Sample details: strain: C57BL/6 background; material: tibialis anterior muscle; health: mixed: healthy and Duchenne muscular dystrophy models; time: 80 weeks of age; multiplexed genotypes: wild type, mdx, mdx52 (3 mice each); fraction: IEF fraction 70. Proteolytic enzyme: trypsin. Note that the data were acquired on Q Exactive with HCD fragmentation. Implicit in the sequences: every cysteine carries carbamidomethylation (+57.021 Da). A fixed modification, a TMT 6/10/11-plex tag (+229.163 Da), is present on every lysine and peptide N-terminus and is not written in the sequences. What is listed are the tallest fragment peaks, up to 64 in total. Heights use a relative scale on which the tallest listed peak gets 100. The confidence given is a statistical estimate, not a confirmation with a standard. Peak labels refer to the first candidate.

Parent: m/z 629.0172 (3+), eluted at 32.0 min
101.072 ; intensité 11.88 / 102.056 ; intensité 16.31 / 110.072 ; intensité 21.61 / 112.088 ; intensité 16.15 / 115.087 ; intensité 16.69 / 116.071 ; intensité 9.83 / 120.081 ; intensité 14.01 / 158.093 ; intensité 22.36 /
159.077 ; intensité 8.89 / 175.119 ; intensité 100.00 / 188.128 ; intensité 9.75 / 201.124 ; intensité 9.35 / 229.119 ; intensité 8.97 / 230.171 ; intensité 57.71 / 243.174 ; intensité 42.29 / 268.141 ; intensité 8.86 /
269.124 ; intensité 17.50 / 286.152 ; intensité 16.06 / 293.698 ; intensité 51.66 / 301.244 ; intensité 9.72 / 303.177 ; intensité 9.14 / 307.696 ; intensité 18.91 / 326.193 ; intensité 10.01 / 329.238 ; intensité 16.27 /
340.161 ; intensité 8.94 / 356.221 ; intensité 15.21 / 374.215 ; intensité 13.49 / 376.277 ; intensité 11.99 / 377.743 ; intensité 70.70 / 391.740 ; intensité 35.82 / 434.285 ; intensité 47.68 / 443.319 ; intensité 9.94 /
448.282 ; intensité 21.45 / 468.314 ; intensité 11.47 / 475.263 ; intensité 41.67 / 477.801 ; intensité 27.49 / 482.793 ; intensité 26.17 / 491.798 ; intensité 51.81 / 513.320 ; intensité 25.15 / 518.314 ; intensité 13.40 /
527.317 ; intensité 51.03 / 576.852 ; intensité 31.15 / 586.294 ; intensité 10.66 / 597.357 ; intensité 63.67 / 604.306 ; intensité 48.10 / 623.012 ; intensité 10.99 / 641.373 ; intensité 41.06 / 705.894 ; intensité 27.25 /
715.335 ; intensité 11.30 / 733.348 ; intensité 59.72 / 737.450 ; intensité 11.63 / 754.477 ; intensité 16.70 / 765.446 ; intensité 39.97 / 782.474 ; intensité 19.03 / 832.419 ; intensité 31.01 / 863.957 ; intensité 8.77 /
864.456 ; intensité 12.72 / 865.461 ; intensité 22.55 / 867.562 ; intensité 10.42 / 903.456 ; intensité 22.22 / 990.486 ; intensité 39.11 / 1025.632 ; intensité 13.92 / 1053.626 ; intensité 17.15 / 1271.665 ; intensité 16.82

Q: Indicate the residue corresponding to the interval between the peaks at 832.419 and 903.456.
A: The gap is 71.037, which matches alanine (A), residue mass 71.037.

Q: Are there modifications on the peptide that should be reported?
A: Yes. Modification(s): deamidation on Q11.

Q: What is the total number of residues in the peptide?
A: Its length is 15 residues.

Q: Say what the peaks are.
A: 175.119 y1+; 597.357 b3-NH3+; 733.348 y6+; 230.171 cleaved tag; 491.798 b7++; 527.317 b8++; 604.306 y5+; 243.174 b2++; 475.263 y4+; 641.373 b10++; 765.446 b5-NH3+; 990.486 y9+; 391.740 b5++; 576.852 b9++; 832.419 y7+; 705.894 b11++; 482.793 b7-H2O++; 158.093 y1-NH3+; 903.456 y8+; 448.282 b6++; 782.474 b5+; 307.696 b3++; 1053.626 b8+; 1271.665 y12+; 754.477 a5+; 102.056 immonium E; 329.238 b1+; 112.088 immonium R-NH3; 286.152 y2-NH3+; 356.221 b4++; 1025.632 a8+; 374.215 y3+; 518.314 b8-H2O++; 101.072 immonium Q; 468.314 b2-NH3+; 715.335 y6-H2O+; 623.012 precursor-H2O+++; 586.294 y5-H2O+; 301.244 a1+; 201.124 internal IS; 303.177 y2+; 229.119 internal VE; 159.077 internal SA

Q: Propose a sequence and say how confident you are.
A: VREPAISAVEQ[Deamidated]TAQR - confident, 99%

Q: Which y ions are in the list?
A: y1, y2, y3, y4, y5, y6, y7, y8, y9 and y12.

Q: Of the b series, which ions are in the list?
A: b1, b2, b3, b4, b5, b6, b7, b8, b9, b10 and b11.

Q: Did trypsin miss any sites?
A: Missed cleavage count: 1; located after R2.

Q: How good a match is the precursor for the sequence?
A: Referenced to the computed m/z of 629.0162, the error is +1.6 ppm.